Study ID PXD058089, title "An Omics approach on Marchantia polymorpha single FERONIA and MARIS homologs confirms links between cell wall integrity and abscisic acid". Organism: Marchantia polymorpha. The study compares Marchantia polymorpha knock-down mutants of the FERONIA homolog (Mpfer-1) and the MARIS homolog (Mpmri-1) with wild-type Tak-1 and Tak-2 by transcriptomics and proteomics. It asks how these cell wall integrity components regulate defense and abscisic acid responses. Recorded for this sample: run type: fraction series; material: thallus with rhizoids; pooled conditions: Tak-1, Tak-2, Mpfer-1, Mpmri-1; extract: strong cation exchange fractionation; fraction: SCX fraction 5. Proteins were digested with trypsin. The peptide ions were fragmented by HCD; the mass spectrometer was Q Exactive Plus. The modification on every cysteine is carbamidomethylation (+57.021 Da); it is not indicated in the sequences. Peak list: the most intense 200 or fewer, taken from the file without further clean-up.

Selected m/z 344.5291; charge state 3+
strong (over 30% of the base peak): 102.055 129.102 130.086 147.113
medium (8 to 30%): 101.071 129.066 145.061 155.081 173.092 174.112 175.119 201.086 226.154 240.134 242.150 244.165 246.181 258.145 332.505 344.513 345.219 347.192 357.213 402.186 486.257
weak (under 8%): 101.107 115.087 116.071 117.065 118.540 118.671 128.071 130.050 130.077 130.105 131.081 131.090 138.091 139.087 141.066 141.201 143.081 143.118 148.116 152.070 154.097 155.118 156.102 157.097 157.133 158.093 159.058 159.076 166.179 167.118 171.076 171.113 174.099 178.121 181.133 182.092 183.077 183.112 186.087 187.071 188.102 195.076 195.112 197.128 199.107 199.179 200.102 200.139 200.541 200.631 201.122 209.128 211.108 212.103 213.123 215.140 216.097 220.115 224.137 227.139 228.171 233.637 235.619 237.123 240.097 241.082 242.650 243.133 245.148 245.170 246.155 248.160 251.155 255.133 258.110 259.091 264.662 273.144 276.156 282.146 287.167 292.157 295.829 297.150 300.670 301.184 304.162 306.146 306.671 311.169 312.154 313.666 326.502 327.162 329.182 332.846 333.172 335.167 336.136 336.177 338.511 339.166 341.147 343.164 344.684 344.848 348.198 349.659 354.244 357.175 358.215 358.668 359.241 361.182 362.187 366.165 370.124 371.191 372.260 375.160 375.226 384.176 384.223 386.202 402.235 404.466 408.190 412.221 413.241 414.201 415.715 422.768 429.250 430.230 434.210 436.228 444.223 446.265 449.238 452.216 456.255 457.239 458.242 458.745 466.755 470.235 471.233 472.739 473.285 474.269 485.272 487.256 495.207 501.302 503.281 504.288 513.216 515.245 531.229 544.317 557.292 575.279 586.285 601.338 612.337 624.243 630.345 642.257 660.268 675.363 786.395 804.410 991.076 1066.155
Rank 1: VKEATQEVK
How sure: 0.99
Formula: C44H78N12O16
Monoisotopic mass: 1030.5659 Da
Error: -0.4 ppm
Intensity explained: 32%
Bonds covered: 7 of 8
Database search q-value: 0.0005
Protein match: Uncharacterized protein (AXG93_209s1180, A0A176VHK3)
Position in protein: 512-520
Measured neutral mass: 1030.565 Da
Assigned peaks: y1 +K = 147.11, y2 +V = 246.18, y3 +E = 375.23, y4 +Q = 503.28, y6 +AT = 675.36, y7 +E = 804.41, y8++ +K = 466.76, b2 +VK = 228.17, b3 +E = 357.21, b6++ +ATQ = 329.18, b7 +E = 786.40, y1-H2O = 129.10, y1-NH3 = 130.09, y4-H2O = 485.27, y4-NH3 = 486.26, y8-NH3++ = 458.24, int QEV-H2O = 339.17, int QEV = 357.18, int KEAT = 430.23, Imm-Q = 101.07, Imm-K = 101.11, Imm-E = 102.06, y1-NH3 iso1 = 131.09, y1 iso1 = 148.12, b3 iso1 = 358.22, y8-NH3++ iso1 = 458.75, y4-NH3 iso1 = 487.26, y4 iso1 = 504.29